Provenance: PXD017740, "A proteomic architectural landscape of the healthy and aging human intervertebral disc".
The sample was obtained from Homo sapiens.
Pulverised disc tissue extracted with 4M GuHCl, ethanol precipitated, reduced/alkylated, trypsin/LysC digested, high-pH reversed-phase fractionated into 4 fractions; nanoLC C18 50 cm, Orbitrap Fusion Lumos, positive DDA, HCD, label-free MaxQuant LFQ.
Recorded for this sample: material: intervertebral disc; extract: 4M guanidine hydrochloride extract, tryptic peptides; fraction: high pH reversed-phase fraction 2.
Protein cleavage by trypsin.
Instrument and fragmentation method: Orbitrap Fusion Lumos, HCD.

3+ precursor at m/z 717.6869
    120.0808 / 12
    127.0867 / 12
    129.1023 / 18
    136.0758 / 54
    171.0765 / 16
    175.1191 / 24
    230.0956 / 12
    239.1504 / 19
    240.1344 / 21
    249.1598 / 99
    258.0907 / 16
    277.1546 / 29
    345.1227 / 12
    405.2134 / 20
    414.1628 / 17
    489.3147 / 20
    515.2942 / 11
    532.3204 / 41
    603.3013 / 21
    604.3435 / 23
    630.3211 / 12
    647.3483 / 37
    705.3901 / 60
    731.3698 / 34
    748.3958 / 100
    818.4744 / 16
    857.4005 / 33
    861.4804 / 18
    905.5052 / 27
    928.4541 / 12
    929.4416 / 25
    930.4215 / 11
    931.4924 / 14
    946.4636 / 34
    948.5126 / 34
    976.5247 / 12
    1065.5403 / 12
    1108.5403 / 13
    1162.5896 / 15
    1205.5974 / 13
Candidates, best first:
* YIQKPDNSPC[Carbamidomethyl]SITDSVK[Carbamyl]R (90%)
PTMs: carbamidomethylation on C10 and carbamylation on K17
Chemical formula: C90H147N27O32S
Protein match: Target of Nesh-SH3 (ABI3BP, Q7Z7G0)
Organism: Homo sapiens
Precursor neutral mass: 2150.039 Da
Residues whose order the peaks leave open: Y1-I2, K4-S8, S15-K17
Assignments: Imm-Y = 136.08 | y1 = 175.12 | int PC[Carbamidomethyl]-CO = 230.10 | a2 = 249.16 | int PC[Carbamidomethyl] = 258.09 | b2 = 277.15 | int SPC[Carbamidomethyl] = 345.12 | b3 = 405.21 | int PDNS = 414.16 | b4-H2O = 515.29 | y4 = 532.32 | y10^2+ = 603.30 | y5-NH3 = 630.32 | y5 = 647.35 | y6-NH3 = 731.37 | y6 = 748.40 | y7 = 861.48 | b8-H2O = 928.45 | b8-NH3 = 929.44 | y8-NH3 = 931.49 | b8 = 946.46 | y8 = 948.51 | y9 = 1108.54 | y10 = 1205.60